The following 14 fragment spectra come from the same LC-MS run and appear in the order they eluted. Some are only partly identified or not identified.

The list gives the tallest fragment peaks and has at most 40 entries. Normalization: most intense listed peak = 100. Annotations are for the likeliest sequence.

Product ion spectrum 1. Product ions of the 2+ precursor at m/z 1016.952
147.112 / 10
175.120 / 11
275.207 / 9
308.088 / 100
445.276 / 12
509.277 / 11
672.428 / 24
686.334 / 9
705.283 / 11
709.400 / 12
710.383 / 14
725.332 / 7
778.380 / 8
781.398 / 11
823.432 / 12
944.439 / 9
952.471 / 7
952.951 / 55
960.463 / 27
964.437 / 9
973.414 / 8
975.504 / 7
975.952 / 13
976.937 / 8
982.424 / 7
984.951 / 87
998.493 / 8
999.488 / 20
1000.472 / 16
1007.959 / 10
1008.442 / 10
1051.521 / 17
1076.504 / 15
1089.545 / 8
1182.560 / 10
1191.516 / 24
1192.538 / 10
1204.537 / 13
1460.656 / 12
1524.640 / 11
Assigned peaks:
  147.112 y1
  275.207 y2
  445.276 y4-CH4SO
  509.277 y4
  778.380 y7-CH4SO
  781.398 b7-NH3
  944.439 b8-NH3
  984.951 precursor-CH4SO++
  1007.959 precursor-H2O++
  1008.442 precursor-NH3++
  1076.504 b9
  1191.516 b10
  1524.640 b13
Match: LAEQAERYDDM[+15.9949]ADSM[+15.9949]KK (prob. 90%)

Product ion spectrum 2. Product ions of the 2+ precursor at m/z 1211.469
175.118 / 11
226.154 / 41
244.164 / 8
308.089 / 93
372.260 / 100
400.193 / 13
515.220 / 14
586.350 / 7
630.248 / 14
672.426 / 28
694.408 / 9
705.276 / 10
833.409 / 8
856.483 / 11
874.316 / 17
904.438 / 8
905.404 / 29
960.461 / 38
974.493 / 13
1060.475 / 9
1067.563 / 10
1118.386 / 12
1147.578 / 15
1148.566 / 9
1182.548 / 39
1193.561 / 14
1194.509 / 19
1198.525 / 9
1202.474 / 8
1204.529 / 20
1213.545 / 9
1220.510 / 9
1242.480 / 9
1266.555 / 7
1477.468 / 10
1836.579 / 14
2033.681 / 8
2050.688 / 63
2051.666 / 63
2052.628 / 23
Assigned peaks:
  372.260 y3
  400.193 b4
  515.220 b5
  586.350 y5
  630.248 b6
  874.316 b8
  1060.475 y9
  1118.386 b10
  1477.468 b13
  1836.579 b16
  2050.688 b18
Match: RGADDDEDEDEDDEDDVDPKK (prob. 90%)

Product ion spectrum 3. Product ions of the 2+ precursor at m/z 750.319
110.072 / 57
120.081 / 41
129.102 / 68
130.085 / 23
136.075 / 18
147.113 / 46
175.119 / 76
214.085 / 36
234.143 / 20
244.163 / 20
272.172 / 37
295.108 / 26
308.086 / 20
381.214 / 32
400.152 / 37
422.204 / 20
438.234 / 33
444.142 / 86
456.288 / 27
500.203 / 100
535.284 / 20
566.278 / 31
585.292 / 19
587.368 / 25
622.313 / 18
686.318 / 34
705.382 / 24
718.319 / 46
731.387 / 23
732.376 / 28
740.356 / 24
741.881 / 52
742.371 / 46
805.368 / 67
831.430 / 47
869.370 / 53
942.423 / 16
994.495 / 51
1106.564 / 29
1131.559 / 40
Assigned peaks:
  110.072 imm H
  120.081 imm F
  129.102 y1-H2O
  130.085 y1-NH3
  147.113 y1
  234.143 y2
  295.108 b2
  381.214 y3
  718.319 precursor-CH4SO++
  805.368 y7-CH4SO
  869.370 y7
Match: FM[+15.9949]AQHPEM[+15.9949]DFSK (prob. 90%)

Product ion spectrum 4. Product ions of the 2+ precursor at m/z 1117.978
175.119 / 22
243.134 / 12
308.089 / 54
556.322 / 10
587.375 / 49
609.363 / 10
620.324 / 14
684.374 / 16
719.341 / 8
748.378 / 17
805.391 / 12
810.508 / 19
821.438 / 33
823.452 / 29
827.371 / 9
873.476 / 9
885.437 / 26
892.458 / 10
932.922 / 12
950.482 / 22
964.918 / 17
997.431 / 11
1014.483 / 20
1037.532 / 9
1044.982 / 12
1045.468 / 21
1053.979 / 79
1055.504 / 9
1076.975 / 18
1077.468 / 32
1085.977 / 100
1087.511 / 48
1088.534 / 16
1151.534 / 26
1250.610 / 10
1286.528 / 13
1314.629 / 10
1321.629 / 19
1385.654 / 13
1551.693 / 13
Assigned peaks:
  175.119 y1
  243.134 b2
  556.322 y5-CH4SO
  620.324 y5
  748.378 y6
  821.438 y7-CH4SO
  885.437 y7
  950.482 y8-CH4SO
  1014.483 y8
  1085.977 precursor-CH4SO++
  1151.534 y9
  1250.610 y10-CH4SO
  1286.528 b11-CH4SO
  1385.654 y11
  1551.693 y13-CH4SO
Match: LETEM[+15.9949]DDAYHEHQANM[+15.9949]LR (prob. 90%)

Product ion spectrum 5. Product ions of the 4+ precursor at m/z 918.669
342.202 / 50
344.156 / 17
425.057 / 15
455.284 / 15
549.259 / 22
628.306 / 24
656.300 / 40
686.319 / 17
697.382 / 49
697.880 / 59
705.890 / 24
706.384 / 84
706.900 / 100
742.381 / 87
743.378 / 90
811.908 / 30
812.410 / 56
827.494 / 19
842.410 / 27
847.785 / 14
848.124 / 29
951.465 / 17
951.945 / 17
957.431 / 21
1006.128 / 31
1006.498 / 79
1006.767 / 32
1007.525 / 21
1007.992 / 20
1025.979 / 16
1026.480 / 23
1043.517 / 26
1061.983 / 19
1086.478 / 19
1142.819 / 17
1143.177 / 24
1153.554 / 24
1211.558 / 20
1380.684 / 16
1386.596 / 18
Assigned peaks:
  342.202 EVL internal
  344.156 y3-NH3
  549.259 y5
  628.306 a5
  656.300 b5
  686.319 y6
  811.908 b14++
  812.410 b14++ iso1
  842.410 y8
  957.431 y9
  1006.128 y29+++
  1025.979 b19++
  1026.480 b19++ iso1
  1086.478 y10
  1142.819 b32+++
  1211.558 b23-NH3++
Match: FLEEHPGGEEVLREQAGGDATESFEDVGHSTDAR (prob. 90%)

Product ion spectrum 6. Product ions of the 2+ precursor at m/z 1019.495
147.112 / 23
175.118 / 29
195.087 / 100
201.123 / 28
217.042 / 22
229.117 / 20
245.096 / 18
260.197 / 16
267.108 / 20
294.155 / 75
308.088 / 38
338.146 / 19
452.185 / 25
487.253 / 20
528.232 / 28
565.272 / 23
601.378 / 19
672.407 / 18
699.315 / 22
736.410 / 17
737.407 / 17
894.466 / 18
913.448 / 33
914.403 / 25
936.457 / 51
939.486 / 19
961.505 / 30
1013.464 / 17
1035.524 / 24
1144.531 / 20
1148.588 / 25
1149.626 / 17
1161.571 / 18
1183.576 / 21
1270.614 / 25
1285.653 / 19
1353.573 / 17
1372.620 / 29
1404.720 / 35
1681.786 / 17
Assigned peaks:
  147.112 y1
  195.087 b2
  294.155 b3
  672.407 y6-CH4SO
  699.315 b6
  736.410 y6
  894.466 y8
  913.448 y16-H2O++
  914.403 b8
  1013.464 b9
  1144.531 b10
  1404.720 y13-CH4SO
Match: GHVFEESQVMGTPM[+15.9949]FVVK (prob. 90%)

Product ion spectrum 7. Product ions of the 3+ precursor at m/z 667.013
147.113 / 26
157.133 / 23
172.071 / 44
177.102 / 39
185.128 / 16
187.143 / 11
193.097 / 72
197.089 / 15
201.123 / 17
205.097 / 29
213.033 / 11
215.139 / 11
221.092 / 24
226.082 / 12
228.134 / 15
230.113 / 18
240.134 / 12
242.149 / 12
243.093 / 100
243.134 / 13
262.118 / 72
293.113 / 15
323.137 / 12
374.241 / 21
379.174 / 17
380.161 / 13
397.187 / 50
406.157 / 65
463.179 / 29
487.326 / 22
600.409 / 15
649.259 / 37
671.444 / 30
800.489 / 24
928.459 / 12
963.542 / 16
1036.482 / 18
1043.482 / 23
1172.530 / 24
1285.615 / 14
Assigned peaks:
  147.113 y1
  172.071 b2
  374.241 y3
  487.326 y4
  600.409 y5
  671.444 y6
  800.489 y7
  963.542 y8
  1036.482 b9
Match: GNIQHQTQEYEALLNIK (prob. 99%)

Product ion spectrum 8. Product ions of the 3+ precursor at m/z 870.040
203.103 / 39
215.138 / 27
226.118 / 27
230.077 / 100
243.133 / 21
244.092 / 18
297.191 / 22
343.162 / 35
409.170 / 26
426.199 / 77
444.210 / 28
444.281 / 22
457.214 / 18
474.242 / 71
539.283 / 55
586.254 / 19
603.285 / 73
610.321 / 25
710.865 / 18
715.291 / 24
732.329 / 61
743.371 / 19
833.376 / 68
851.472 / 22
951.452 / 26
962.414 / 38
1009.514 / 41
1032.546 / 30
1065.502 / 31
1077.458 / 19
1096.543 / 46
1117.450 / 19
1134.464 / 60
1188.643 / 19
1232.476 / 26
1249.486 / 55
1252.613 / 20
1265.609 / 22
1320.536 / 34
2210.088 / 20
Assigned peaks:
  215.138 LT internal
  230.077 b2
  244.092 y2-NH3
  343.162 b3
  426.199 b4-H2O
  444.210 b4
  457.214 y4-NH3
  474.242 y4
  539.283 b5-H2O
  586.254 y5-NH3
  603.285 y5
  715.291 y6-NH3
  732.329 y6
  743.371 b6
  833.376 y7
  962.414 y8
  1077.458 y9
  1117.450 y10-NH3
  1134.464 y10
  1232.476 y11-NH3
  1249.486 y11
  1320.536 y12
Match: DNLTLWTSDNQADGDETEEGRQN (prob. 99%)

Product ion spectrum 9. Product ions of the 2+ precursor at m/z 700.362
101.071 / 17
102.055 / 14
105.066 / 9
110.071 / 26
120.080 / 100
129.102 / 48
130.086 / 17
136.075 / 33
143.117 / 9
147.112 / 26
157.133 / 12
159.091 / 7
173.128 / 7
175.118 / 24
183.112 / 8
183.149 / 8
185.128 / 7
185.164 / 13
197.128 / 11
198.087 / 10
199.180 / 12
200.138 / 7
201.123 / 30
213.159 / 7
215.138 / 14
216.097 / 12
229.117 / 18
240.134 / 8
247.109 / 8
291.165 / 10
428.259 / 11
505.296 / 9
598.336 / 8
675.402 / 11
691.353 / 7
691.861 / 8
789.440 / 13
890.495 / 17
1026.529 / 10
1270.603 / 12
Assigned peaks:
  101.071 a1
  120.080 imm F
  129.102 y1-H2O
  130.086 y1-NH3
  147.112 y1
  197.128 LT-H2O internal
  198.087 b2-H2O
  215.138 LT internal
  216.097 b2
  291.165 y3
  505.296 y5
  675.402 y7
  691.353 precursor-H2O++
  691.861 precursor-H2O++ iso1
  789.440 y8
  890.495 y9
Match: QSFFTNGLTLGSK (prob. 99%)

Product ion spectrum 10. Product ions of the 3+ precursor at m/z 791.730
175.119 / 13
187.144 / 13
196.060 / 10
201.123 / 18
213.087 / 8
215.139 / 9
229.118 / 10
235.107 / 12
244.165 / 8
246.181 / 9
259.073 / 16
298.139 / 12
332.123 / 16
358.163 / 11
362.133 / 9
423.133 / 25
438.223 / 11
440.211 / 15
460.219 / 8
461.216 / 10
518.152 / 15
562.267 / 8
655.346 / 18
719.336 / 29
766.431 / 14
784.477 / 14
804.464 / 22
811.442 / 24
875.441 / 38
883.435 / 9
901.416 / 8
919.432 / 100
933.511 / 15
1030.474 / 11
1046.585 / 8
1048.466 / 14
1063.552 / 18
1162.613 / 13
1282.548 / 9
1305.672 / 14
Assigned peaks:
  719.336 y6
  766.431 b8
  1030.474 y9-H2O
  1063.552 b11
  1162.613 b12
Match: RLGPGGLDPAEVYDTLPAEM[+15.9949]QK (prob. 60%)

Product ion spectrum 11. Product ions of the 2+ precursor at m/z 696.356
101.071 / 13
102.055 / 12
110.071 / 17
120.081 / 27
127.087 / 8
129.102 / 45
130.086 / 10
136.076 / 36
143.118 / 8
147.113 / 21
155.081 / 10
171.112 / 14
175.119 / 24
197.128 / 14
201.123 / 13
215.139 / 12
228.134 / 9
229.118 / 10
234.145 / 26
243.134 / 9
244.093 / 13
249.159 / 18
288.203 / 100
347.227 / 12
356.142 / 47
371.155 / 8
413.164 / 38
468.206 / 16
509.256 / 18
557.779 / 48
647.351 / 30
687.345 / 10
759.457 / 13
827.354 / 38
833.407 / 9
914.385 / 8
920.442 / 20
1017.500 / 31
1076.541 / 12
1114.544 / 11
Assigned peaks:
  101.071 a1
  102.055 imm E
  129.102 y1-H2O
  130.086 y1-NH3
  147.113 y1
  234.145 y2
  244.093 b2
  347.227 y3
  468.206 b4-H2O
  687.345 precursor-H2O++
  759.457 y7
  914.385 b8-H2O
Match: QDLEM[+15.9949]GLELISK (prob. 90%)
Probably co-isolated: LYPPSADFPDLR, charge 2, m/z 695.85; its peaks: y1 175.119, y2 288.203, y5 647.351, y8 920.442, y9 1017.500, y10 1114.544

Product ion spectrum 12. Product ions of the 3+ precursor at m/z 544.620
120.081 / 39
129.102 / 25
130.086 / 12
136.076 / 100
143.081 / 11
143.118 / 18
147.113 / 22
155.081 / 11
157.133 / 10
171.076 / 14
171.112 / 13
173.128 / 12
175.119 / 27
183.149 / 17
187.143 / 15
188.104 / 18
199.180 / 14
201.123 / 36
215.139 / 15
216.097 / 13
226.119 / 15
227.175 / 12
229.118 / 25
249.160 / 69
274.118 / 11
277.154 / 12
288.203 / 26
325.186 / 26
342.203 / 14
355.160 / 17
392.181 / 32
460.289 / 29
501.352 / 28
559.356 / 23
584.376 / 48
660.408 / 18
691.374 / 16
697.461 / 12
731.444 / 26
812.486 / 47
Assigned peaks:
  175.119 y1
  188.104 a2
  216.097 b2
  288.203 y2
  460.289 y4
  559.356 y5
  660.408 y6
  731.444 y7
Match: NTPQEIAM[+15.9949]ATVTALR (prob. 99%)

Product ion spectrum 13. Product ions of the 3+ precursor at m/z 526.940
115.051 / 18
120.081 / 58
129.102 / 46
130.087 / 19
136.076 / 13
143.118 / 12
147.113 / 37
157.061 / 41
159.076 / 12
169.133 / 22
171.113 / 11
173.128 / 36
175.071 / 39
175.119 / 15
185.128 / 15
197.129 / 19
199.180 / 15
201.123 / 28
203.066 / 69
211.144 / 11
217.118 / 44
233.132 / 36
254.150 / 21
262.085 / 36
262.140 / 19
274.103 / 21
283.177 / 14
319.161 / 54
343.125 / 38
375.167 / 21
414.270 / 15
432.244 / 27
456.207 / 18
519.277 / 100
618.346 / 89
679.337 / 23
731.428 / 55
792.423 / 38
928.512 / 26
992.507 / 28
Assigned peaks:
  115.051 GG internal
  129.102 y1-H2O
  130.087 y1-NH3
  143.118 LG-CO internal
  147.113 y1
  159.076 AS internal
  171.113 LG internal
  173.128 SI-CO internal
  175.071 a2
  201.123 SI internal
  203.066 b2
  262.085 GGM[+15.9949] internal
  262.140 y2
  274.103 b3
  319.161 y3
  343.125 b4-H2O
  375.167 LGGM[+15.9949] internal
  432.244 y4
  456.207 b5-H2O
  519.277 y5
  618.346 y6
  731.428 y7
  928.512 y10-CH4SO
  992.507 y10
Match: SDASILGGM[+15.9949]IVSIGDK (prob. 99%)

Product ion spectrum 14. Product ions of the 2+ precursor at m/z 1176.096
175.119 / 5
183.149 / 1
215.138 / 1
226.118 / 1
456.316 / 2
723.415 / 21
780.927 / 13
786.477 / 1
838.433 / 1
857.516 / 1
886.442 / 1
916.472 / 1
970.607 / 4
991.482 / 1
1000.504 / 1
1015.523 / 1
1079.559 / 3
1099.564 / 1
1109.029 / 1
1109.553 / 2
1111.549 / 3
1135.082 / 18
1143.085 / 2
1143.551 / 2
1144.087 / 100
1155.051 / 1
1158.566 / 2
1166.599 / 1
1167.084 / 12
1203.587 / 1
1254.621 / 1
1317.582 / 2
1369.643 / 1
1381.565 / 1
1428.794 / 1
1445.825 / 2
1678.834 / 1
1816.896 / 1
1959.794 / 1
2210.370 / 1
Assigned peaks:
  175.119 y1
  723.415 y13++
  780.927 y14++
  786.477 y7
  838.433 y15++
  857.516 y8
  970.607 y9
  1079.559 y20-CH4SO++
  1111.549 y20++
  1144.087 precursor-CH4SO++
  1167.084 precursor-H2O++
  1381.565 b12
  1428.794 y13-NH3
  1445.825 y13
  1816.896 y17-NH3
Match: EQLM[+15.9949]ASDDFGRDLASVQALLR (prob. 90%)

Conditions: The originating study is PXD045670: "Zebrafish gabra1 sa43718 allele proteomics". Taxonomy: Danio rerio. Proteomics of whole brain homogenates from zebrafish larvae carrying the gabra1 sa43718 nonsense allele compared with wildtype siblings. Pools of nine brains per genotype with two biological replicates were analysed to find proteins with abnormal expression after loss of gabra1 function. TCA precipitation, PreOmics iST tryptic digestion, C18 nanoLC (180 min gradient), Q Exactive Plus DDA top10 positive mode, label-free spectral counts. Peptides were generated by digestion with trypsin.